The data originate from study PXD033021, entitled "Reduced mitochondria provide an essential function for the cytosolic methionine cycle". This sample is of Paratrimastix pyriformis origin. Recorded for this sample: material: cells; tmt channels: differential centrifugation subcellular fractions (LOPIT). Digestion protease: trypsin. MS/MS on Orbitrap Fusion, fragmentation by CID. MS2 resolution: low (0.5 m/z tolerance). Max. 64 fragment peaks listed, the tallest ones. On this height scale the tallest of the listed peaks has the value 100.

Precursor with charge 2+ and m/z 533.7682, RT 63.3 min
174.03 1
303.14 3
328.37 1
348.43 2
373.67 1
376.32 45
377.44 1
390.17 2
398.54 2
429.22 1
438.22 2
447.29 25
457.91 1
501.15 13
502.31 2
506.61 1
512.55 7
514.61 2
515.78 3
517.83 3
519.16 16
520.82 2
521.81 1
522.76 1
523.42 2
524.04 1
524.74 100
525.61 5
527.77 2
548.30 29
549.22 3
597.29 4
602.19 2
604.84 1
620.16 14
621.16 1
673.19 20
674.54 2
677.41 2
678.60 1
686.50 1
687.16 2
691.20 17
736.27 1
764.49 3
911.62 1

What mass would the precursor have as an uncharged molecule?
The calculation (m/z − 1.00728) × 2 returns 1065.522 Da.

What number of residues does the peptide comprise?
Residue count: 7.

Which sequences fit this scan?
(+42.01)-MESETAK(+229.16)
Reliability: 0.99
Other possibilities: nothing close

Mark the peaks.
376.32	y1
447.29	y2
548.30	y3
677.41	y4
764.49	y5
303.14	b2
390.17	b3
519.16	b4
620.16	b5
691.20	b6
501.15	b4-H2O
673.19	b6-H2O
524.74	parent-H2O 2+
377.44	y1 M+1
502.31	b4-H2O M+1
549.22	y3 M+1
621.16	b5 M+1

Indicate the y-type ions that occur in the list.
y1, y2, y3, y4 and y5.

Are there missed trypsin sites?
No site was missed.

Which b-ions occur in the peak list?
b2, b3, b4, b5 and b6.